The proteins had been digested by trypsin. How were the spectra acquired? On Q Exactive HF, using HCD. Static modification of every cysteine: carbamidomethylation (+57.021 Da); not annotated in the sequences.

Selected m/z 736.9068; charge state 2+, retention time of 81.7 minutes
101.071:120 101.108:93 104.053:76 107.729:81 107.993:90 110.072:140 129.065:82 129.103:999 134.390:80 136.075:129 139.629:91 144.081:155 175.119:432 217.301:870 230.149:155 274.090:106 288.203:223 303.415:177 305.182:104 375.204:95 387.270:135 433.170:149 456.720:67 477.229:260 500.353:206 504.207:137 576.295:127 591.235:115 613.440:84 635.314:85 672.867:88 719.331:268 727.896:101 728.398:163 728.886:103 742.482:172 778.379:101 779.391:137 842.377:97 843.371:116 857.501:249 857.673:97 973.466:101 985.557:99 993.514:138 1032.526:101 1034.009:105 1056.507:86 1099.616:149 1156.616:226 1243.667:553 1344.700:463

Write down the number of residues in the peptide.
Its length is 13 residues.

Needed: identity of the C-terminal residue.
The residue is arginine (R).

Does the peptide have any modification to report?
None.

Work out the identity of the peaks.
  175.119 y1
  288.203 y2
  387.270 y3
  500.353 y4
  613.440 y5
  742.482 y6
  857.501 y7
  985.557 y8
  1099.616 y9
  1156.616 y10
  1243.667 y11
  1344.700 y12
  672.867 y12(2+)
  230.149 b2
  973.466 b9
  842.377 b8-18
  101.108 a1
  727.896 p-18(2+)
  728.398 p-17(2+)
  101.071 Q immonium

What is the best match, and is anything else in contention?
KTSGNQDEILVIR
Match probability: 99%

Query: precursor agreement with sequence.
By calculation the m/z is 736.9070, which means an error of -0.3 ppm.